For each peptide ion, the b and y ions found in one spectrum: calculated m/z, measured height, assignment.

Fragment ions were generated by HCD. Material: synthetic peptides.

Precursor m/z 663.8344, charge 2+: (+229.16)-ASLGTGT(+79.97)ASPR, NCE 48
175.12 ... 999 (y1)
272.17 ... 659 (y2)
301.21 ... 619 (b1)
359.20 ... 120 (y3)
388.24 ... 769 (b2)
430.24 ... 220 (y4)
501.32 ... 310 (b3)
558.34 ... 480 (b4)
659.39 ... 220 (b5)
716.41 ... 140 (b6)

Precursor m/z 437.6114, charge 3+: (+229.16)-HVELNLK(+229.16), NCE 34
184.12 ... 70 (b1 2+)
233.65 ... 80 (b2 2+)
298.17 ... 330 (b3 2+)
354.72 ... 70 (b4 2+)
367.23 ... 999 (b1)
376.28 ... 829 (y1)
411.74 ... 20 (b5 2+)
466.30 ... 370 (b2)
468.28 ... 30 (b6 2+)
489.36 ... 360 (y2)
595.34 ... 599 (b3)
603.40 ... 260 (y3)
708.42 ... 90 (b4)
716.49 ... 70 (y4)
822.47 ... 100 (b5)

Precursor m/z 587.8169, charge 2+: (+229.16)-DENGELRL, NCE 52
132.10 ... 60 (y1)
288.20 ... 999 (y2)
345.20 ... 719 (b1)
401.29 ... 280 (y3)
474.24 ... 689 (b2)
587.35 ... 40 (y5)
588.28 ... 559 (b3)
645.30 ... 719 (b4)
701.39 ... 50 (y6)
774.35 ... 350 (b5)
830.44 ... 100 (y7)

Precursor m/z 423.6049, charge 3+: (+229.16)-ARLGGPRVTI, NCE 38
132.10 ... 500 (y1)
229.16 ... 687 (b2 2+)
233.15 ... 468 (y2)
293.19 ... 31 (y5 2+)
301.21 ... 281 (b1)
314.21 ... 94 (b4 2+)
332.22 ... 31 (y3)
342.72 ... 999 (b5 2+)
391.25 ... 156 (b6 2+)
469.30 ... 156 (b7 2+)
484.80 ... 31 (y9 2+)
488.32 ... 62 (y4)
585.37 ... 250 (y5)
642.39 ... 219 (y6)
699.41 ... 562 (y7)
781.49 ... 62 (b6)
812.50 ... 187 (y8)

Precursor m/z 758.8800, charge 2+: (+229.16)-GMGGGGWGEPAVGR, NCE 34
175.12 ... 290 (y1)
232.14 ... 130 (y2)
287.19 ... 240 (b1)
331.21 ... 60 (y3)
402.25 ... 30 (y4)
418.23 ... 170 (b2)
475.25 ... 90 (b3)
499.30 ... 999 (y5)
532.28 ... 70 (b4)
589.30 ... 60 (b5)
628.34 ... 30 (y6)
646.32 ... 140 (b6)
685.36 ... 80 (y7)
832.40 ... 120 (b7)
871.44 ... 30 (y8)
889.42 ... 110 (b8)
928.46 ... 30 (y9)
985.48 ... 20 (y10)
1018.46 ... 470 (b9)
1042.51 ... 30 (y11)
1099.53 ... 110 (y12)
1115.51 ... 10 (b10)
1186.55 ... 60 (b11)
1230.57 ... 40 (y13)
1285.62 ... 20 (b12)
1342.64 ... 30 (b13)

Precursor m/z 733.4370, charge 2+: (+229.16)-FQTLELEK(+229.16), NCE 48
376.28 ... 669 (y1)
377.24 ... 999 (b1)
505.30 ... 889 (b2)
606.34 ... 519 (b3)
618.40 ... 220 (y3)
719.43 ... 210 (b4)
747.45 ... 100 (y4)
848.47 ... 300 (b5)
860.53 ... 60 (y5)
961.56 ... 80 (b6)
1089.64 ... 20 (y7)
1090.60 ... 40 (b7)

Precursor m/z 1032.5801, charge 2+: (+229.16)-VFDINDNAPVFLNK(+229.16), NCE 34
329.24 ... 500 (b1)
376.28 ... 320 (y1)
476.31 ... 200 (b2)
490.32 ... 410 (y2)
591.33 ... 999 (b3)
603.40 ... 260 (y3)
704.42 ... 200 (b4)
750.47 ... 310 (y4)
818.46 ... 110 (b5)
849.54 ... 20 (y5)
933.49 ... 410 (b6)
946.59 ... 569 (y6)
1017.63 ... 130 (y7)
1047.53 ... 210 (b7)
1118.57 ... 340 (b8)
1131.67 ... 240 (y8)
1215.62 ... 20 (b9)
1246.70 ... 60 (y9)
1314.69 ... 80 (b10)
1360.74 ... 110 (y10)
1461.76 ... 40 (b11)
1473.83 ... 100 (y11)
1574.84 ... 30 (b12)
1588.85 ... 30 (y12)
1688.88 ... 20 (b13)
1735.92 ... 40 (y13)

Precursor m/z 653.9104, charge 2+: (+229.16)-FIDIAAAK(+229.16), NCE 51
376.28 ... 220 (y1)
377.24 ... 619 (b1)
447.31 ... 120 (y2)
490.32 ... 140 (b2)
518.35 ... 90 (y3)
589.39 ... 60 (y4)
605.35 ... 999 (b3)
702.47 ... 30 (y5)
718.43 ... 120 (b4)
789.47 ... 70 (b5)
860.51 ... 10 (b6)

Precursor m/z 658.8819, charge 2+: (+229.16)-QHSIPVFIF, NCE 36
166.09 ... 30 (y1)
279.17 ... 60 (y2)
348.21 ... 390 (b4 2+)
358.23 ... 80 (b1)
396.73 ... 230 (b5 2+)
446.27 ... 250 (b6 2+)
495.29 ... 150 (b2)
519.80 ... 30 (b7 2+)
582.32 ... 519 (b3)
622.36 ... 10 (y5)
695.40 ... 999 (b4)
792.46 ... 50 (b5)
891.52 ... 190 (b6)
1038.59 ... 80 (b7)

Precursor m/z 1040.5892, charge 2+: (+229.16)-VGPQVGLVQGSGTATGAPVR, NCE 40
175.12 ... 549 (y1)
274.19 ... 30 (y2)
329.24 ... 999 (b1)
371.24 ... 300 (y3)
386.26 ... 659 (b2)
442.28 ... 110 (y4)
483.31 ... 70 (b3)
499.30 ... 230 (y5)
600.35 ... 130 (y6)
611.37 ... 789 (b4)
671.38 ... 140 (y7)
710.44 ... 320 (b5)
767.46 ... 529 (b6)
772.43 ... 70 (y8)
829.45 ... 150 (y9)
880.55 ... 460 (b7)
916.48 ... 90 (y10)
973.51 ... 320 (y11)
979.61 ... 250 (b8)
1101.56 ... 310 (y12)
1107.67 ... 90 (b9)
1164.69 ... 40 (b10)
1200.63 ... 280 (y13)
1251.73 ... 30 (b11)
1308.75 ... 50 (b12)
1313.72 ... 110 (y14)
1370.74 ... 509 (y15)
1409.80 ... 30 (b13)
1469.81 ... 180 (y16)
1581.88 ... 60 (b15)
1597.87 ... 50 (y17)
1694.92 ... 110 (y18)
1709.94 ... 30 (b17)
1751.94 ... 310 (y19)
1906.06 ... 100 (b19)

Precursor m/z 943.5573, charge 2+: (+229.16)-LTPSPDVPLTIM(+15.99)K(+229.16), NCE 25
343.25 ... 375 (b1)
444.30 ... 999 (b2)
628.39 ... 125 (b4)
840.47 ... 375 (b6)
939.53 ... 250 (b7)
947.58 ... 250 (y6)
1046.65 ... 125 (y7)
1442.81 ... 125 (y11)